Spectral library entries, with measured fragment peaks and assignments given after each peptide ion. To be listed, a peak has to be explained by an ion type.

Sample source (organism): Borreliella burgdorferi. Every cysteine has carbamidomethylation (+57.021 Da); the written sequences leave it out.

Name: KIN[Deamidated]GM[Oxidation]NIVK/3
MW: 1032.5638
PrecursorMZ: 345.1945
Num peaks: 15
84.081 87 immonium K-17
86.097 86 immonium L/I
129.102 100 y1-18
130.086 42 y1-17
147.113 60 y1
199.108 6 b4-17^2
242.187 5 b2
246.182 16 y2
357.214 7 b3
433.173 6 IN[Deamidated]GM[Oxidation] internal
533.273 9 a5
561.266 6 b5
658.284 12 b6-17
675.310 6 b6
792.389 15 y7
Estimated confidence: 0.98